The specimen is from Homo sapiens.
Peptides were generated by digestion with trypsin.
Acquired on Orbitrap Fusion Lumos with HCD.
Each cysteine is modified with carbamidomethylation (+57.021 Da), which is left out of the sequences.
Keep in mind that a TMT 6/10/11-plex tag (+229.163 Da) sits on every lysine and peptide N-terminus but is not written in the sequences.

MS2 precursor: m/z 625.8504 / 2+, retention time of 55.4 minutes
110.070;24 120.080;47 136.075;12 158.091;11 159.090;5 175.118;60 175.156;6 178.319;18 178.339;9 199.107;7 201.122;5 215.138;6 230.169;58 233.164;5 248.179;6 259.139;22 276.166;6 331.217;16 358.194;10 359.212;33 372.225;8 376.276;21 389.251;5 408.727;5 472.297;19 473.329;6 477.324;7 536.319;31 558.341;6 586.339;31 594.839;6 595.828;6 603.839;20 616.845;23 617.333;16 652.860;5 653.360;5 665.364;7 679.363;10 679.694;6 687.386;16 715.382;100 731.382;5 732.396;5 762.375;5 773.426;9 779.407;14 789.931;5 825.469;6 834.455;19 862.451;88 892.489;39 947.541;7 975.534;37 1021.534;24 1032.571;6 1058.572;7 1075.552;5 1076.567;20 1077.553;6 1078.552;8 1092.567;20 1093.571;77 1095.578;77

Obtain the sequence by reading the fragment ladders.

The precursor at m/z 625.8504, charge 2+, has a neutral mass of 1249.686 Da.

Start at 19.018 (water plus a proton) and follow the y series from the C-terminus:
y1 175.118: +156.100 = R
y2 276.166: +101.048 = T
y3 389.251: +113.085 = L/I
y4 536.319: +147.068 = F
y5 665.364: +129.045 = E
y6 779.407: +114.043 = N
y7 892.489: +113.082 = L/I
Spacing between the final y ion and MH+: 358.20 = E with the terminal +229.16

b series from the N-terminal end, starting value H+ (1.007):
b1 359.212: +358.205 = E with the terminal +229.16
b2 472.297: +113.085 = L/I
b3 586.339: +114.042 = N
b4 715.382: +129.043 = E
b5 862.451: +147.069 = F
b6 975.534: +113.083 = L/I
End of the b ladder to MH+ - H2O: 257.15 = tentatively R + T, order unknown

The peptide matched here is ELNEFLTR; its mass is calculated as 1249.687 Da. The mass differences alone cannot distinguish L from I.

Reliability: very strong
Marked peaks:
immonium F 120.080
y1-NH3 158.091
y1 175.118
internal LT 215.138
whole tag 230.169
y2-NH3 259.139
y2 276.166
a1 331.217
b1 359.212
y3-NH3 372.225
y3 389.251
b2 472.297
y4 536.319
a3 558.341
b3 586.339
precursor-H2O++ 616.845
precursor-NH3++ 617.333
y5 665.364
a4 687.386
b4 715.382
y6-NH3 762.375
y6 779.407
a5 834.455
b5 862.451
y7 892.489
a6 947.541
b6 975.534
b7-H2O 1058.572